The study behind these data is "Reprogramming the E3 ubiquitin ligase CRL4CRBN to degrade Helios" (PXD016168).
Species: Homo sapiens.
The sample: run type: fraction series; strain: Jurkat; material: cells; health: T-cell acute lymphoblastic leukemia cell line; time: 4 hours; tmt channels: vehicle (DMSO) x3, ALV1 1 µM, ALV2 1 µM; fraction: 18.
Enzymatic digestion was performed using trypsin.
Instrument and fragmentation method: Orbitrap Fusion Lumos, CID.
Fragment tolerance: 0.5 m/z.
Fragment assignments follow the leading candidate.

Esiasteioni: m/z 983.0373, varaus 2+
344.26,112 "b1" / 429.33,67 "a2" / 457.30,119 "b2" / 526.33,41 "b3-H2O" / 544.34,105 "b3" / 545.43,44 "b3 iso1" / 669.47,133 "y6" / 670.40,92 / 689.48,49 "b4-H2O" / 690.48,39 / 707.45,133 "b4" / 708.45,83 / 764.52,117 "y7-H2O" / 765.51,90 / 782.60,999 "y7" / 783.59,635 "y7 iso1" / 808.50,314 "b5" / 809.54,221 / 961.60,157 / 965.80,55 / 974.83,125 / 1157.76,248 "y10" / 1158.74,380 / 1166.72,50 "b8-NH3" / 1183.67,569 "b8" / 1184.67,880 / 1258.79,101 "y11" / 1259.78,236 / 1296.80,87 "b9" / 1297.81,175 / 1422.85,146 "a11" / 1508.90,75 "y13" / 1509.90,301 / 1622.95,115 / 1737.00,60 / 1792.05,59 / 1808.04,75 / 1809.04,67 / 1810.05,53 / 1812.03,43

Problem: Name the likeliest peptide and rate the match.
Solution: [+229.1629]-NISYTPYDLPGNLLR (very high, 99%)

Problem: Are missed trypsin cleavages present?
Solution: No.

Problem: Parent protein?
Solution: Leucine-rich repeat-containing protein 58 (LRRC58, Q96CX6), residues 274 to 288.

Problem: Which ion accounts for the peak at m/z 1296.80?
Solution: Peak at m/z 1296.80, assigned b9: the first 9 residues (NISYTPYDL), charge 1+.